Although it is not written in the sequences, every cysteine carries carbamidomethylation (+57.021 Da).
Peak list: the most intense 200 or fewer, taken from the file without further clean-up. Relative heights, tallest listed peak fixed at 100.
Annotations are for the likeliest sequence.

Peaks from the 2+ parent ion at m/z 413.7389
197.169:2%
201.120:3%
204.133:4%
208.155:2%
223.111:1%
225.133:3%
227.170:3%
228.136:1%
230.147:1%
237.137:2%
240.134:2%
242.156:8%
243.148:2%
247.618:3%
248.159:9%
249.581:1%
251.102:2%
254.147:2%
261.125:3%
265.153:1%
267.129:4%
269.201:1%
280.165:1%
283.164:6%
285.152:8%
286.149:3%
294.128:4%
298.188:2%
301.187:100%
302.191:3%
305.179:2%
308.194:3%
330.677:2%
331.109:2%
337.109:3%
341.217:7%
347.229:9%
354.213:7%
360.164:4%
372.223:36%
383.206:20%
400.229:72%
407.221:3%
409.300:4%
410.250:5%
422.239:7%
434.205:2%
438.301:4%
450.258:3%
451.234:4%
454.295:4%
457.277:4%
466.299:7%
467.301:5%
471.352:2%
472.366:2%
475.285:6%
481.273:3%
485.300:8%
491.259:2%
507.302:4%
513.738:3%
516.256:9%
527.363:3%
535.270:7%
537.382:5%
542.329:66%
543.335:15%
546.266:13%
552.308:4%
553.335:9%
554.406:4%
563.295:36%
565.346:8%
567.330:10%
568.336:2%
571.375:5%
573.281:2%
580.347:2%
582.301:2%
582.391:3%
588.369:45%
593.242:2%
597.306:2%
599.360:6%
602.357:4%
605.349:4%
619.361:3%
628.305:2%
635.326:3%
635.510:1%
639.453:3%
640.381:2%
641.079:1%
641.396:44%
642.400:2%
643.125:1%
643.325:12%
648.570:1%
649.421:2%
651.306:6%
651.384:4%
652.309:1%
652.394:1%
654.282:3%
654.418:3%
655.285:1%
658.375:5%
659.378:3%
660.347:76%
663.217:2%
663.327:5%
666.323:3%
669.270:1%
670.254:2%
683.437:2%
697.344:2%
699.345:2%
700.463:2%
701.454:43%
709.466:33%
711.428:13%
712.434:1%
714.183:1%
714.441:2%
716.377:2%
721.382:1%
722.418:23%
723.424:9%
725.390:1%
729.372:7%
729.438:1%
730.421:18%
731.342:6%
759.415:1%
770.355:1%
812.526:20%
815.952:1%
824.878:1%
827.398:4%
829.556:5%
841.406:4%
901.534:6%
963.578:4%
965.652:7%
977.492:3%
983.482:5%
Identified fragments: 204.133 y2, 301.187 y3, 372.223 y4, 485.300 y5, 542.329 y6, 641.396 y7, 285.152 b3, 354.213 y4-H2O, 605.349 b7-H2O, 341.217 AVGI internal, 302.191 y3 isotope, 543.335 y6 isotope, 642.400 y7 isotope
Top hit: NAVGIAPGK (high)
Mods: none
Monoisotopic mass: 825.4709 Da
Mass error: -9.2 ppm
Neutral mass: 825.463 Da
Residues the ladder does not order: N1-A2, G8-K9

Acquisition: Sampled organism(s): Flavobacterium johnsoniae. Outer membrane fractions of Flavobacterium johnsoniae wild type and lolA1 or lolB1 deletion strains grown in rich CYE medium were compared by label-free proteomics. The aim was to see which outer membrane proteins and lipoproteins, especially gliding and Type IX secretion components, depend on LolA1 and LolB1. Proteolysis was carried out with trypsin. Data acquired on timsTOF Pro.